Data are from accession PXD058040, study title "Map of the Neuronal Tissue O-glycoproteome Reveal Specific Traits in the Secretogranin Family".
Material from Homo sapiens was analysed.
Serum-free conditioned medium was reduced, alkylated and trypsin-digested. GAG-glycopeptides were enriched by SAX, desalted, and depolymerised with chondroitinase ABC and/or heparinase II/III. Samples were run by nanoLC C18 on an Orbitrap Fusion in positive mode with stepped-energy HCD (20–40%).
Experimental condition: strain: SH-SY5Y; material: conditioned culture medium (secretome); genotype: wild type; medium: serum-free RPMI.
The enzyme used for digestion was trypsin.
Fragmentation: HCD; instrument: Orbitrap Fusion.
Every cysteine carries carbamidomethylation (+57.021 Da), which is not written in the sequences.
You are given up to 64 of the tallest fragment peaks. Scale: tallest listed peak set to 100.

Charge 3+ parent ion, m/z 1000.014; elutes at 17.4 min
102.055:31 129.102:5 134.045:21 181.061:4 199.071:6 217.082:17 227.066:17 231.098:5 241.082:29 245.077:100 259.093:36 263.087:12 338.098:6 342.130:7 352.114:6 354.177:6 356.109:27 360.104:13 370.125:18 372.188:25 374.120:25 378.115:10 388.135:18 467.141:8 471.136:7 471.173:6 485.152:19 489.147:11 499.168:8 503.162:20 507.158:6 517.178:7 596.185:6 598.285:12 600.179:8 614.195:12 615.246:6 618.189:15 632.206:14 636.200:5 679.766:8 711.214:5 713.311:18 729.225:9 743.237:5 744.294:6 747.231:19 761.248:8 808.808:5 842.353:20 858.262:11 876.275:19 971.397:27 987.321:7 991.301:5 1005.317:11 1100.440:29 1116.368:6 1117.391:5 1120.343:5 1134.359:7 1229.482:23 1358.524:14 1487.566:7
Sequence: KNEPEDEEEEEEEEDEDEEEEDED
Probability: 99%
Formula: C115H164N26O68 | Calculated monoisotopic mass: 2997.0174 Da | Intensity explained: 76% | Protein match: High mobility group protein B2 (HMGB2, P26583) | Position in protein: 184-207 | Taxon: Homo sapiens | Measured neutral mass: 2997.020 Da | Peptide ends: one end was not made by the enzyme
Peak labels:
102.055 31 Imm-E
129.102 5 ?
134.045 21 y1
181.061 4 ?
199.071 6 ?
217.082 17 ?
227.066 17 ?
231.098 5 int EE-CO
241.082 29 int EE-H2O
245.077 100 y2-H2O
259.093 36 int EE
263.087 12 y2
338.098 6 ?
342.130 7 int PED
352.114 6 ?
354.177 6 b3-H2O
356.109 27 int EDE-H2O
360.104 13 y3-H2O
370.125 18 int EEE-H2O
372.188 25 b3
374.120 25 int EDE
378.115 10 y3
388.135 18 int EEE
467.141 8 ?
471.136 7 ?
471.173 6 int EPED
485.152 19 ?
489.147 11 y4-H2O
499.168 8 ?
503.162 20 int EDEE
507.158 6 y4
517.178 7 int EEEE
596.185 6 ?
598.285 12 b5
600.179 8 ?
614.195 12 ?
615.246 6 b10^2+
618.189 15 y5-H2O
632.206 14 ?
636.200 5 y5
679.766 8 b11^2+
711.214 5 ?
713.311 18 b6
729.225 9 ?
743.237 5 ?
744.294 6 b12^2+
747.231 19 y6-H2O
761.248 8 ?
808.808 5 b13^2+
842.353 20 b7
858.262 11 ?
876.275 19 y7-H2O
971.397 27 b8
987.321 7 ?
991.301 5 y8-H2O
1005.317 11 ?
1100.440 29 b9
1116.368 6 ?
1117.391 5 b18^2+
1120.343 5 y9-H2O
1134.359 7 ?
1229.482 23 b10
1358.524 14 b11
1487.566 7 b12